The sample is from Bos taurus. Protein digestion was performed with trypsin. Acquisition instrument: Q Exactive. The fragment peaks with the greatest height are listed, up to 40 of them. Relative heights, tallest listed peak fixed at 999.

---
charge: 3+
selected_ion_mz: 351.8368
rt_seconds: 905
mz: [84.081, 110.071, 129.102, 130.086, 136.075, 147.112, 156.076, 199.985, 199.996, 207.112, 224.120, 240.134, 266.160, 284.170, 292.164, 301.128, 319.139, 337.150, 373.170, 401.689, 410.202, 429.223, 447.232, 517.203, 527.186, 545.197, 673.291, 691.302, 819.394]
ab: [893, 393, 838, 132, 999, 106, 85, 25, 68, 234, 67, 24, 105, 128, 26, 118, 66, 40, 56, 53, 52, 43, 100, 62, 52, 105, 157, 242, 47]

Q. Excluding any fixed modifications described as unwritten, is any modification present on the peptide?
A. The answer is no.

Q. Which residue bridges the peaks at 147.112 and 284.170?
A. The peaks are 137.058 apart, matching histidine (H) with residue mass 137.059.

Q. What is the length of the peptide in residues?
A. 8 residues.

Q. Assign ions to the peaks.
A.
* 84.08 = immonium K-NH3
* 110.07 = immonium H
* 129.10 = y1-H2O
* 130.09 = y1-NH3
* 136.08 = immonium Y
* 147.11 = y1
* 207.11 = a2
* 224.12 = y3²⁺
* 266.16 = y2-H2O
* 284.17 = y2
* 292.16 = internal-YK
* 301.13 = internal-YH
* 337.15 = y5-H2O²⁺
* 373.17 = internal-KED
* 401.69 = y6-NH3²⁺
* 410.20 = y6²⁺
* 429.22 = y3-H2O
* 447.23 = y3
* 545.20 = internal-EDYH
* 673.29 = y5-H2O
* 691.30 = y5
* 819.39 = y6

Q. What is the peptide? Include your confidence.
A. AYKEDYHK, probability 99%